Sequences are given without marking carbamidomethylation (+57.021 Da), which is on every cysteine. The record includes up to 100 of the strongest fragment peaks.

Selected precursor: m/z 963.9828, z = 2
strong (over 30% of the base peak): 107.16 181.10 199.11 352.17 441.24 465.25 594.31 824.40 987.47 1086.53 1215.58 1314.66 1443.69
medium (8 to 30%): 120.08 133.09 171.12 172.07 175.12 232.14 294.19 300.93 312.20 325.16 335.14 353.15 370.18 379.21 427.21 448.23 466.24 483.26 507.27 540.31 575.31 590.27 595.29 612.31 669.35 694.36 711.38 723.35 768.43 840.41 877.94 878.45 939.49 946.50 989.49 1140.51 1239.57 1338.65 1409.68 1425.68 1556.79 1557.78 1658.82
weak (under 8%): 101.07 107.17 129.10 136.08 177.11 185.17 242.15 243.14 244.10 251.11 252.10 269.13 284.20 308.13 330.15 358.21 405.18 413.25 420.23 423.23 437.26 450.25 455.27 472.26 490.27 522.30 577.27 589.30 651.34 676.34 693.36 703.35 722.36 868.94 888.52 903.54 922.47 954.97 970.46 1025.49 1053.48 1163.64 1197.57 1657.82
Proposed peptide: GNPTIEVEVYTESGAFGR with an M+1 precursor
Confidence: probable, 90%
Molecular formula: C84H128N22O30 | Calculated mass: 1924.9167 Da | Bond coverage: 16 of 17 | Neutral mass: 1925.951 Da (M+1 peak)
Peaks accounted for: 120.08 -> imm. F, 136.08 -> imm. Y, 171.12 -> internal PT-28, 172.07 -> b2, 175.12 -> y1, 181.10 -> internal PT-18, 199.11 -> internal PT, 232.14 -> y2, 243.14 -> internal IE, 252.10 -> b3-17, 269.13 -> b3, 294.19 -> internal PTI-18, 312.20 -> internal PTI, 352.17 -> b4-18, 353.15 -> b4-17, 370.18 -> b4, 379.21 -> y3, 441.24 -> internal PTIE, 450.25 -> y4, 455.27 -> a5, 465.25 -> b5-18, 466.24 -> b5-17, 483.26 -> b5, 507.27 -> y5, 540.31 -> internal PTIEV, 594.31 -> y6, 612.31 -> b6, 669.35 -> internal PTIEVE, 693.36 -> b7-18, 694.36 -> b7-17, 711.38 -> b7, 723.35 -> y7, 824.40 -> y8, 840.41 -> b8, 868.94 -> y16-18^2, 877.94 -> y16^2, 878.45 -> y16^2 isotope, 939.49 -> b9, 954.97 -> p-17^2, 987.47 -> y9, 1086.53 -> y10, 1197.57 -> y11-18, 1215.58 -> y11, 1314.66 -> y12, 1425.68 -> y13-18, 1443.69 -> y13, 1556.79 -> y14, 1557.78 -> y14 isotope, 1657.82 -> y15, 1658.82 -> y15 isotope

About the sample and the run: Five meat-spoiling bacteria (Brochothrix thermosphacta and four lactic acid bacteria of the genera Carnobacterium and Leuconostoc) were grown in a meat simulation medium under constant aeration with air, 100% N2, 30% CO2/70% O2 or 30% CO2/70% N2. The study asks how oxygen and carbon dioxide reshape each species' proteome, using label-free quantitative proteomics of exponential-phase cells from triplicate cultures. Recorded for this sample: material: bacterial cells; medium: meat simulation medium; time: exponential growth phase. Peptides were generated by digestion with trypsin. Spectra were acquired by HCD fragmentation; the instrument was Q Exactive HF-X.